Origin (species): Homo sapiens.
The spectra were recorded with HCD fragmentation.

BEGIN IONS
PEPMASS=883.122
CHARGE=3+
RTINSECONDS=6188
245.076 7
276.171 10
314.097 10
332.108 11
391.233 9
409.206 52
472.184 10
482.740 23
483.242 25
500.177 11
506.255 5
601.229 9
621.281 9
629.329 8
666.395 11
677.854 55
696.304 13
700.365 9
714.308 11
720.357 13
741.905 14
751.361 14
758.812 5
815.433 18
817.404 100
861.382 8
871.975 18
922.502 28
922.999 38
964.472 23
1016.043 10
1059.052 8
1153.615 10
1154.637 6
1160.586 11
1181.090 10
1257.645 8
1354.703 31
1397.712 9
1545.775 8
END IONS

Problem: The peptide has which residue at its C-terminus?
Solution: K, lysine.

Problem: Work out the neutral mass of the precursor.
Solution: Evaluating 3 × (m/z − 1.00728) gives 2646.344 Da.

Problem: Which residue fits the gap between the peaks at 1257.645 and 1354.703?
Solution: The distance between the peaks is 97.058, which fits the residue mass of proline (P), 97.053.

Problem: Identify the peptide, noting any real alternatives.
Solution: ASKEDSWTLFKPPPVFPVDNSSAK
Match confidence: 99%

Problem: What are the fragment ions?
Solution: y8 817.40 | y13^2 677.85 | y8^2 409.21 | y17^2 iso1 923.00 | y13 1354.70 | y17^2 922.50 | y9^2 iso1 483.24 | y9^2 482.74 | y9 964.47 | y16^2 871.98 | y15^2 815.43 | y14^2 741.91 | y7 720.36 | y11 1160.59 | int(EDS) 332.11 | y21^2 1181.09 | int(FK) 276.17 | int(EDS-H2O) 314.10 | y6 621.28 | int(PPPV) 391.23 | y12^2 629.33 | y19^2 1059.05 | y12 1257.65 | int(ED) 245.08 | y5 506.26

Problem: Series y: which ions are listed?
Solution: y5, y6, y7, y8, y9, y11, y12, y13, y14, y15, y16, y17, y19 and y21.

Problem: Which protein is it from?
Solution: FMR1-interacting protein NUFIP2 (NUFIP2, Q7Z417), residues 328 to 351.

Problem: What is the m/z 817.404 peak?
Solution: At m/z 817.404 the ion is y8, which denotes the last 8 residues (PVDNSSAK), charge 1+.